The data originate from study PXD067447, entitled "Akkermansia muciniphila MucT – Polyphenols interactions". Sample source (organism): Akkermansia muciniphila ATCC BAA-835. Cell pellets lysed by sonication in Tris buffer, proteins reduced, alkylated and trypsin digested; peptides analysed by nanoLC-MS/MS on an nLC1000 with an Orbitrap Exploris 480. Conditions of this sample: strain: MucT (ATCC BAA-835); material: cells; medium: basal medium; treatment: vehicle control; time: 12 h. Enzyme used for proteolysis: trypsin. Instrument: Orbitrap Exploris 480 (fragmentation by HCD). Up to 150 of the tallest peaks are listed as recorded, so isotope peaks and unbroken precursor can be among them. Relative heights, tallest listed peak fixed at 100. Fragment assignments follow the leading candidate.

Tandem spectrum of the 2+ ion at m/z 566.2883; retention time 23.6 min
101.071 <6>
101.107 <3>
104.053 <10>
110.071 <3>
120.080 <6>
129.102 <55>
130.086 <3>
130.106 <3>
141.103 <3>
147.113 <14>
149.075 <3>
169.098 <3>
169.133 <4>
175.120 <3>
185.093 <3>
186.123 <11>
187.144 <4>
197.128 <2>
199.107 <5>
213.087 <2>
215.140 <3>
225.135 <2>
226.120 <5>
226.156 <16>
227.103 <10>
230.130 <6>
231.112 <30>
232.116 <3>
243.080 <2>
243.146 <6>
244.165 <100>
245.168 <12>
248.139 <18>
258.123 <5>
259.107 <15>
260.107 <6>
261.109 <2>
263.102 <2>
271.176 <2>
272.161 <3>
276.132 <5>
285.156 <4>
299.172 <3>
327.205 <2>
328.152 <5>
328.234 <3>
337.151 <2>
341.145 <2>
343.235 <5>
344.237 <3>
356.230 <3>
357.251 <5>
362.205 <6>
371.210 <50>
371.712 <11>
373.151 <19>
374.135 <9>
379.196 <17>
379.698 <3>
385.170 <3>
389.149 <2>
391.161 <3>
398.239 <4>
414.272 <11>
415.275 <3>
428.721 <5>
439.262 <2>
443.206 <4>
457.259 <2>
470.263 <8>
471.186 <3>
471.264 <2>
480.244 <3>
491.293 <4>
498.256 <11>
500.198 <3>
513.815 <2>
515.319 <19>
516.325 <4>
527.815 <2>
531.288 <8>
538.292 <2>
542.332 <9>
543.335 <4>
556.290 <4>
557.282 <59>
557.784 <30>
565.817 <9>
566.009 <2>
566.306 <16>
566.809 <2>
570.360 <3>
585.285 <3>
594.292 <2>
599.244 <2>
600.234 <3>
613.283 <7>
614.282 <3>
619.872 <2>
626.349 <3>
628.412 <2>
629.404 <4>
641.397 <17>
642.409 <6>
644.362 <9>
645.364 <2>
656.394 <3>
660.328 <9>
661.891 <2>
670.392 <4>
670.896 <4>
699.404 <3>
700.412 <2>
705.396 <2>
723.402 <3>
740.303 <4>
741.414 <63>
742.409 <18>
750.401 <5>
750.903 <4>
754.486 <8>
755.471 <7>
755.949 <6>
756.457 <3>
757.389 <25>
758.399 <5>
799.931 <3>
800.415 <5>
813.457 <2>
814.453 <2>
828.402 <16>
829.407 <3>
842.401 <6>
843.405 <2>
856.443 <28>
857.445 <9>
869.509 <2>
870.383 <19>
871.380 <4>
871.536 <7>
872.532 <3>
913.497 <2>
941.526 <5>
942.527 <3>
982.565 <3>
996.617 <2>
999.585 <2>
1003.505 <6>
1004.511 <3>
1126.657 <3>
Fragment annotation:
147.113,y1
244.165,y2
357.251,y3
414.272,y4
515.319,y5
644.362,y6
741.414,y7
371.210,y7^2
856.443,y8
428.721,y8^2
1003.505,y9
276.132,b2
391.161,b3
129.102,y1-18
130.086,y1-17
226.156,y2-18
626.349,y6-18
723.402,y7-18
362.205,y7-18^2
258.123,b2-18
259.107,b2-17
373.151,b3-18
374.135,b3-17
471.186,b4-17
599.244,b5-18
600.234,b5-17
101.071,a1
248.139,a2
557.282,precursor-18^2
185.093,int. DP-28
199.107,int. PE-28
213.087,int. DP
227.103,int. PE
263.102,int. FD
272.161,int. TGL
328.152,int. PET
385.170,int. PETG
498.256,int. PETGL
101.107,imm K
120.080,imm F
130.106,y1-18 iso1
245.168,y2 iso1
371.712,y7^2 iso1
415.275,y4 iso1
516.325,y5 iso1
557.784,precursor-18^2 iso1
645.364,y6 iso1
857.445,y8 iso1
1004.511,y9 iso1
Assignment: QFDPETGLPK
ID confidence: high
PTMs: none | Explained intensity: 57% | Bond coverage: 9 of 9 | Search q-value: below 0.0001 | From protein: Glucan endo-1,3-beta-D-glucosidase (Amuc_0724, B2UQ26) | Protein positions: 279-288 | Neutral mass: 1130.562 Da | Stretches of unproven order: none
Looks chimeric with: GKGLTIENKIVGGAIPK (3+), giving b2 186.123, b3 243.146, b4 356.230, y6 542.332, b6 570.360, y7 641.397, b7 699.404, y8 754.486, y10 996.617